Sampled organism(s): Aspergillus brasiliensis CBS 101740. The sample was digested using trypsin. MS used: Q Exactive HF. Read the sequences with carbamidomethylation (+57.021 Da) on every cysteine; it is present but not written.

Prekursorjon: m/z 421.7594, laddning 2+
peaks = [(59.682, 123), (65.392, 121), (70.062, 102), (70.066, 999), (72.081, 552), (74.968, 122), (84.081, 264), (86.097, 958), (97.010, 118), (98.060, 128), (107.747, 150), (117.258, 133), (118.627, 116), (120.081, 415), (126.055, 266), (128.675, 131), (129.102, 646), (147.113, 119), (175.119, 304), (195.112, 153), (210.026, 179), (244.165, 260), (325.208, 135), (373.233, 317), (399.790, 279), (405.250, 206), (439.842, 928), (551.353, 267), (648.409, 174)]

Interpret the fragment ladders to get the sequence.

The precursor appears at m/z 421.7594 with charge 2+; its neutral mass is 841.504 Da.

The y series is read from the C-terminus and starts from water plus a proton (19.018):
y1 147.113: +128.095 = K
y2 244.165: +97.052 = P
y? 551.353: +307.188 = a gap, left open
y? 648.409: +97.056 = P
Intact peptide (MH+) less the final y ion: 194.10 = perhaps P + P

Sequence with mass gaps: <194.10>P<307.188>PK.

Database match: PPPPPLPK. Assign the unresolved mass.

Gap 194.10 -> PP (194.106)
Gap 307.188 -> PPL (307.190)
Whole peptide: calculated 841.506 Da, measured 841.504.

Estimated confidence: 99%
Labelled peaks: imm(P) 70.066; imm(K-NH3) 84.081; imm(L/I) 86.097; y1-H2O 129.102; y1 147.113; b2 195.112; y2 244.165; y7^2 373.233; internal PPPL 405.250; y5 551.353; y6 648.409